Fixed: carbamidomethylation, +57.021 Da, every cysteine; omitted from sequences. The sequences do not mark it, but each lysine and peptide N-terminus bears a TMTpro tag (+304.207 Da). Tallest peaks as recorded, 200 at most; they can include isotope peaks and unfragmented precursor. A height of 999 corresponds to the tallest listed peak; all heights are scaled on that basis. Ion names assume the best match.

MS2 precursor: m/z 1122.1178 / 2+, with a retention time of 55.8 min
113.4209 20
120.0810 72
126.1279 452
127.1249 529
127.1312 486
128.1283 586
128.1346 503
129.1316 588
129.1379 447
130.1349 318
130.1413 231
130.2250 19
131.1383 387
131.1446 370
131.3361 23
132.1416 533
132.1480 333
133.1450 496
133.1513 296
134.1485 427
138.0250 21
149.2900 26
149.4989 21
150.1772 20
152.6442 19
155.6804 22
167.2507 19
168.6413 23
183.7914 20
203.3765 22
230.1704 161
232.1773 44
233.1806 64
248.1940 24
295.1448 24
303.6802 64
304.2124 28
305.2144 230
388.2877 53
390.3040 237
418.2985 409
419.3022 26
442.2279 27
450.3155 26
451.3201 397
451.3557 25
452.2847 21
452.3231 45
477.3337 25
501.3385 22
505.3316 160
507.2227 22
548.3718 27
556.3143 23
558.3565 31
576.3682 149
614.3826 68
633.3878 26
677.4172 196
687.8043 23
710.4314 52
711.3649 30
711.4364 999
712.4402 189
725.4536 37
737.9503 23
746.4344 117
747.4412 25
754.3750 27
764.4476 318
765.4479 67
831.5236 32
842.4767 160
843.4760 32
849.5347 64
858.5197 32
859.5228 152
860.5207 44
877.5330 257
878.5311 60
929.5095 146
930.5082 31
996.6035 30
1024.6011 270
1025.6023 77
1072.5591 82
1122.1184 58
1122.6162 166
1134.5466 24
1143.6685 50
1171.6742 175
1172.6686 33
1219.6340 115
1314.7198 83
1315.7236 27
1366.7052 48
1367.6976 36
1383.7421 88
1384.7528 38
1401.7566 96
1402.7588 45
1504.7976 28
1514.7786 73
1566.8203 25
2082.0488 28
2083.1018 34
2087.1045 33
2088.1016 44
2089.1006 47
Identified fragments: 451.32 y1; 614.38 y2; 711.44 y3; 842.48 y4; 929.51 y5; 1072.56 y6; 1219.63 y7; 1366.71 y8; 1566.82 y10; 418.30 b1; 505.33 b2; 576.37 b3; 677.42 b4; 764.45 b5; 877.53 b6; 1024.60 b7; 1171.67 b8; 1314.72 b9; 1401.76 b10; 558.36 b3-H2O; 746.43 b5-H2O; 859.52 b6-H2O; 1383.74 b10-H2O; 1514.78 b11-H2O; 390.30 a1; 477.33 a2; 548.37 a3; 849.53 a6; 996.60 a7; 1143.67 a8; 1122.12 prec(2+); 295.14 FF internal; 120.08 F immonium; 305.21 tag ion; 126.13 tag reporter; 127.12 tag reporter; 127.13 tag reporter; 128.13 tag reporter; 128.13 tag reporter; 129.13 tag reporter; 129.14 tag reporter; 130.13 tag reporter; 130.14 tag reporter; 131.14 tag reporter; 131.14 tag reporter; 132.14 tag reporter; 132.15 tag reporter; 133.15 tag reporter; 133.15 tag reporter; 134.15 tag reporter; 419.30 b1 iso1; 452.32 y1 iso1; 712.44 y3 iso1; 747.44 b5-H2O iso1; 765.45 b5 iso1; 843.48 y4 iso1; 860.52 b6-H2O iso1; 878.53 b6 iso1; 930.51 y5 iso1; 1025.60 b7 iso1; 1172.67 b8 iso1; 1315.72 b9 iso1; 1367.70 y8 iso1; 1384.75 b10-H2O iso1; 1402.76 b10 iso1
Assignment: ISATSIFFE(+14.02)SMPYK
Probability: 0.90
PTMs: methylation on E9; Molecular formula: C93[13C]14H165N17[15N]4O28S; Monoisotopic mass: 2242.2205 Da; Matched intensity: 89%; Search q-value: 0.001; Observed mass: 2242.221 Da

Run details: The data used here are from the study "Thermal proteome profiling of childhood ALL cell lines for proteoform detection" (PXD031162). Organism(s): Homo sapiens. Recorded for this sample: material: cells; health: childhood B cell precursor acute lymphoblastic leukemia; extract: soluble protein after heat treatment; fraction: 56. Digestion of the proteins employed trypsin. Spectra from Q Exactive HF, fragmentation method HCD.